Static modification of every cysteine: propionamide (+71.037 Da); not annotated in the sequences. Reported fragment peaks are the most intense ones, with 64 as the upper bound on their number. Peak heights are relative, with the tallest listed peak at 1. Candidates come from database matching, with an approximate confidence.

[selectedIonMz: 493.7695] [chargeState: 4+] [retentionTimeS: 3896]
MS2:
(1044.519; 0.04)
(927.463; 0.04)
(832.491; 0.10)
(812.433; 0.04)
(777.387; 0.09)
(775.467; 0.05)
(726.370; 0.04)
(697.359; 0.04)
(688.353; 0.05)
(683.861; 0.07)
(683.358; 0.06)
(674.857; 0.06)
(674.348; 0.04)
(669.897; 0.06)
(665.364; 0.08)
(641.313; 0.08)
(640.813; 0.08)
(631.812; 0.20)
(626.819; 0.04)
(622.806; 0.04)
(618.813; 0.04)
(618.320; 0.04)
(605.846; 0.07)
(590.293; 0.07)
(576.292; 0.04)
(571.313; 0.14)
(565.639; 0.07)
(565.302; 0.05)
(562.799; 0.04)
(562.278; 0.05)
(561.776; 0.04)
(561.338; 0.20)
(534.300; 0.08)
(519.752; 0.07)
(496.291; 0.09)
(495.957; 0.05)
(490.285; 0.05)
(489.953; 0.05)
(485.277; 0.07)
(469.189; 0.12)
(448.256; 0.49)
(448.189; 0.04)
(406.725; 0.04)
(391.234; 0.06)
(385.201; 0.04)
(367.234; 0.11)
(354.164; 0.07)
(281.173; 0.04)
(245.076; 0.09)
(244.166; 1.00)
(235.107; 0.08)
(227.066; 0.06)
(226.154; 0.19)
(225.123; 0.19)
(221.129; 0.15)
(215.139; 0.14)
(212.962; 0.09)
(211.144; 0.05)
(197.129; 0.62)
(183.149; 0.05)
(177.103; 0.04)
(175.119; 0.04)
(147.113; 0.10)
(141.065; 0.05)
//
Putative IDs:
- ELEDFKLQHGTILGFPK [99%]
Intensity explained: 55%
Bonds covered: 12 of 16
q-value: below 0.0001
Protein match: Glutamate dehydrogenase 1, mitochondrial (GLUD1, P00366)
Position in protein: 347-363
Protein's organism: Bos taurus
Identified fragments: 147.113 -> y(1) | 244.166 -> y(2) | 391.234 -> y(3) | 448.256 -> y(4) | 561.338 -> y(5) | 281.173 -> y(5)++ | 775.467 -> y(7) | 832.491 -> y(8) | 485.277 -> y(9)++ | 605.846 -> y(11)++ | 669.897 -> y(12)++ | 495.957 -> y(13)+++ | 534.300 -> y(14)+++ | 226.154 -> y(2)-H2O | 225.123 -> b(2)-H2O | 354.164 -> b(3)-H2O | 469.189 -> b(4)-H2O | 561.776 -> b(9)-H2O++ | 562.278 -> b(9)-NH3++ | 590.293 -> b(10)-H2O++ | 640.813 -> b(11)-H2O++ | 641.313 -> b(11)-NH3++ | 697.359 -> b(12)-H2O++ | 215.139 -> a(2) | 227.066 -> int(ED-H2O) | 245.076 -> int(ED)

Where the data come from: The sample was prepared from Bos taurus. Conditions of this sample: strain: German Holstein; material: kidney cortex and medulla; medium: total mixed ration, 15% crude protein. Protease used: trypsin. Data acquired on Q Exactive HF.